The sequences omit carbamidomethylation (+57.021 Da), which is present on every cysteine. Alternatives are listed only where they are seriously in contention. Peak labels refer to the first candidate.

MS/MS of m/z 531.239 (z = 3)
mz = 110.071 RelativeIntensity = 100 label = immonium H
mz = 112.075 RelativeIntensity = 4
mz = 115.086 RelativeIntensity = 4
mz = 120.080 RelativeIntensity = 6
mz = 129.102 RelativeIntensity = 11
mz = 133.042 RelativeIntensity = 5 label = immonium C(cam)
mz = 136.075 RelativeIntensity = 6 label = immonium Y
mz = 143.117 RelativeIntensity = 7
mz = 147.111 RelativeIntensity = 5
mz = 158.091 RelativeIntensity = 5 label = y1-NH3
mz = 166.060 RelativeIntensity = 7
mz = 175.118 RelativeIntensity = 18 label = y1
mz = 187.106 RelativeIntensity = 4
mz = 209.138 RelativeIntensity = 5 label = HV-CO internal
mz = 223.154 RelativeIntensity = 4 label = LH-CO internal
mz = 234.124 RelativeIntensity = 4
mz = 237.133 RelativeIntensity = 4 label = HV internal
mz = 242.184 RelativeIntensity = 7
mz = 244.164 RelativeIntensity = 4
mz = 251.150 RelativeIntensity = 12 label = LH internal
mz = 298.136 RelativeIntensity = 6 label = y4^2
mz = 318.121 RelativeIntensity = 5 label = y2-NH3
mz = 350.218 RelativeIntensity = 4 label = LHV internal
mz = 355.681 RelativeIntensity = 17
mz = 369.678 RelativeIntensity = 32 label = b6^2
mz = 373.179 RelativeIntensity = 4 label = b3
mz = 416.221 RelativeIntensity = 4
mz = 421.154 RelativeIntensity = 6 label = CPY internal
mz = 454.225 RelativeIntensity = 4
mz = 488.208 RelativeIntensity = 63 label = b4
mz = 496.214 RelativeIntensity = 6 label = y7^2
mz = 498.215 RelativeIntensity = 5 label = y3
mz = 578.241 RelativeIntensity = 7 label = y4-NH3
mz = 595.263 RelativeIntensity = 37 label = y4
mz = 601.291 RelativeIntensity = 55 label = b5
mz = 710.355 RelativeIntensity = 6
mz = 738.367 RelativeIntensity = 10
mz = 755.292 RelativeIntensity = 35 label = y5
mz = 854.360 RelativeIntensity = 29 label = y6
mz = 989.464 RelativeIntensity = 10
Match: RSEDLHVCPYCR
P(correct): 99%
Calculated monoisotopic mass: 1590.7031 Da; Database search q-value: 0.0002; Precursor neutral mass: 1590.695 Da

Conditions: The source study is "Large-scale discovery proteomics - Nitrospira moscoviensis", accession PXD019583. This sample is of Nitrospira moscoviensis origin. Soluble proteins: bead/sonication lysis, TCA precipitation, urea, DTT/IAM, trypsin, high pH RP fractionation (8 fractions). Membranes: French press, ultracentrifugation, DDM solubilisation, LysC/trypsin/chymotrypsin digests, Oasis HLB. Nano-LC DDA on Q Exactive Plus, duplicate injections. Peptides were produced with trypsin as the protease.